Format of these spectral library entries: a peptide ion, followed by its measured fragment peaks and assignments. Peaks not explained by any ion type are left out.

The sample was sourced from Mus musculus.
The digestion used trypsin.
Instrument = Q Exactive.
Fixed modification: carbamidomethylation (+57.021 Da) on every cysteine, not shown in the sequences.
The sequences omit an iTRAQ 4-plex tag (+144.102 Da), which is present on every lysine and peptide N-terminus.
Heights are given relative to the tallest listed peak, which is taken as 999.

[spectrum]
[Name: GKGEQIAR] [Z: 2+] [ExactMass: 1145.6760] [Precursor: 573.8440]
mass/charge, intensity, label
145.108, 125, intact tag
158.092, 114, y1-NH3
175.119, 999, y1
246.156, 125, y2
330.700, 138, b4^2+
394.729, 997, b5^2+
446.333, 98, a2
451.271, 408, b6^2+
473.283, 152, y7^2+
474.327, 138, b2
486.789, 219, b7^2+
487.298, 391, y4
564.843, 183, precursor-H2O^2+
565.334, 415, precursor-NH3^2+
632.397, 94, a4
660.393, 323, b4
673.362, 388, y6
760.456, 101, a5
788.451, 675, b5
873.542, 126, a6
901.536, 264, b6
945.561, 150, y7
972.573, 254, b7
Assignment confidence: high

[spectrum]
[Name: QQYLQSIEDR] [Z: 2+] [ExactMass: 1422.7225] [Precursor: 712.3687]
mass/charge, intensity, label
136.076, 64, Imm-Y
145.108, 314, intact tag
158.092, 123, y1-NH3
175.119, 999, y1
242.150, 61, internal LQ
245.173, 188, a1
273.120, 122, y2-NH3
273.168, 511, b1
290.146, 501, y2
311.171, 70, internal LQS-H2O
329.182, 59, internal LQS
373.232, 73, a2
401.226, 353, b2
405.213, 87, internal QYL
419.188, 80, y3
532.273, 72, y4
536.295, 198, a3
564.290, 426, b3
619.305, 226, y5
677.375, 236, b4
703.856, 274, precursor-NH3^2+
730.339, 125, y6-NH3
747.364, 208, y6
805.433, 126, b5
860.448, 390, y7
874.455, 94, b6-H2O
892.465, 64, b6
1023.511, 417, y8
1133.559, 95, y9-H2O
1134.545, 185, y9-NH3
1151.569, 478, y9
Assignment confidence: high

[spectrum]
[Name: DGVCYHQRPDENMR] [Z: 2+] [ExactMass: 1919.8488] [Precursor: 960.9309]
mass/charge, intensity, label
110.071, 498, Imm-H
133.043, 215, Imm-C(cam)
145.109, 400, intact tag
158.092, 229, y1-NH3
175.119, 999, y1
260.136, 420, b1
289.133, 218, y2-NH3
317.157, 343, b2
388.231, 848, a3
416.224, 584, b3
420.203, 327, y3
531.234, 228, y4-H2O
548.262, 226, a4
549.244, 915, y4
576.256, 479, b4
711.324, 242, a5
739.318, 261, b5
761.326, 621, y6
876.381, 199, b6
Assignment confidence: high

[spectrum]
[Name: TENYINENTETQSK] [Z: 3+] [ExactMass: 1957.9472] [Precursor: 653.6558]
mass/charge, intensity, label
102.055, 114, Imm-E
136.076, 325, Imm-Y
145.109, 289, intact tag
198.087, 75, internal NT-H2O
213.087, 86, internal TE-H2O
216.098, 167, internal NT
218.162, 124, a1
226.082, 167, internal EN-H2O
231.097, 70, internal TE
244.092, 156, internal EN
246.157, 145, b1
291.215, 615, y1
375.200, 131, b2
378.247, 999, y2
461.248, 80, a3
488.296, 115, y3-H2O
489.242, 979, b3
489.280, 324, y3-NH3
506.306, 215, y3
607.353, 635, y4
718.384, 158, y5-H2O
736.396, 224, y5
765.390, 457, b5
837.443, 149, y6
879.433, 251, b6
1008.472, 142, b7
Assignment confidence: high

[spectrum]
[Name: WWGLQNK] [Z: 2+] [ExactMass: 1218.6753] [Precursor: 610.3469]
mass/charge, intensity, label
145.108, 999, intact tag
159.092, 172, Imm-W
291.215, 648, y1
331.188, 392, b1
405.258, 579, y2
516.289, 273, y3-NH3
533.317, 227, y3
646.402, 151, y4
703.423, 624, y5
872.477, 151, y6-NH3
889.502, 605, y6
Assignment confidence: high